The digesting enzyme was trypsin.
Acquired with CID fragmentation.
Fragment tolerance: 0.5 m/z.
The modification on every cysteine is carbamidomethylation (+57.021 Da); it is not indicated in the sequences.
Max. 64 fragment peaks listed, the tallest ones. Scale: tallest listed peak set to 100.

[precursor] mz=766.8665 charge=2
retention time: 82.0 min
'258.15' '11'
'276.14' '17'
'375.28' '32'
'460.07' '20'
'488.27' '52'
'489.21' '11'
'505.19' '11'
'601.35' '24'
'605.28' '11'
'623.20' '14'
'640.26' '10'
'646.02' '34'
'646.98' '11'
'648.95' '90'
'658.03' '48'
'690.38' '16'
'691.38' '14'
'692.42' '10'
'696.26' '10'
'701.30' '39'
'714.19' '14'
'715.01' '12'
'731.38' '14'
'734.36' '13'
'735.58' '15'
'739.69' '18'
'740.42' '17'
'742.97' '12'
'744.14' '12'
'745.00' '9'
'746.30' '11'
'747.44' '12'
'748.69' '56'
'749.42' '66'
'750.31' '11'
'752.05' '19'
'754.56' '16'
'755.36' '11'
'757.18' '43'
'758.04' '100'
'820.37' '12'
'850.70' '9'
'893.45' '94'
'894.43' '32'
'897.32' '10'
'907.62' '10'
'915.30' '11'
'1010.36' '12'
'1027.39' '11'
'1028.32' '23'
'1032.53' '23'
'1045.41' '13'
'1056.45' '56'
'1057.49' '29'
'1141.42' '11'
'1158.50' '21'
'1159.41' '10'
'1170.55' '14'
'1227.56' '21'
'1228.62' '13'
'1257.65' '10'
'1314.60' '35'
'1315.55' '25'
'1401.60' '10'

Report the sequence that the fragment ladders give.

Precursor at m/z 766.8665 and 2+, hence neutral mass 1531.718 Da.

Series: y; read from: C-terminus; start: water plus a proton (19.018):
y2 276.14: +257.12 = a gap consistent with A + W, or C(+57.02) + P, or E + K/Q, or R + T
y3 375.28: +99.14 = V
y4 488.27: +112.99 = L/I
y5 601.35: +113.08 = L/I
y7 893.45: +292.10 = a gap consistent with E + Y
y8 1056.45: +163.00 = Y
y9 1170.55: +114.10 = N
y10 1227.56: +57.01 = G
y11 1314.60: +87.04 = S
y12 1401.60: +87.00 = S
How far from the last y ion to MH+? 131.13 = M

b series, read from the N-terminus, beginning at a proton (1.007):
b? 640.26: +639.25 = a gap, not read here
b? 1045.41: +405.15 = a gap, not read here
b? 1158.50: +113.09 = L/I
b? 1257.65: +99.15 = V
Subtracting water and the last b ion from MH+: 257.07 = a gap consistent with A + W, or C(+57.02) + P, or E + K/Q, or R + T

Reading, N- to C-terminus: MSSGNY[gap 292.10]LLV[gap 257.12] (unresolved stretches are given as masses). Mass does not tell L from I, so L stands for either.

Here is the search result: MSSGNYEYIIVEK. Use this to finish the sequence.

EY weighs 292.106, for the gap of 292.10.
EK weighs 257.138, for the gap of 257.12.
Calculated mass 1531.723 Da; observed 1531.718 Da.

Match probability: 99%
Annotated peaks: 276.14 [y2+], 375.28 [y3+], 488.27 [y4+], 601.35 [y5+], 893.45 [y7+], 1056.45 [y8+], 1170.55 [y9+], 1227.56 [y10+], 1314.60 [y11+], 658.03 [y11++], 1401.60 [y12+], 701.30 [y12++], 640.26 [b6+], 1045.41 [b9+], 1158.50 [b10+], 1257.65 [b11+], 258.15 [y2-H2O+], 747.44 [y6-NH3+], 648.95 [y11-H2O++], 460.07 [b5-NH3+], 623.20 [b6-NH3+], 915.30 [b8-NH3+], 1027.39 [b9-H2O+], 1028.32 [b9-NH3+], 1141.42 [b10-NH3+], 758.04 [prec-H2O++], 489.21 [y4+ iso1], 894.43 [y7+ iso1], 1057.49 [y8+ iso1], 1159.41 [b10+ iso1], 1228.62 [y10+ iso1], 1315.55 [y11+ iso1]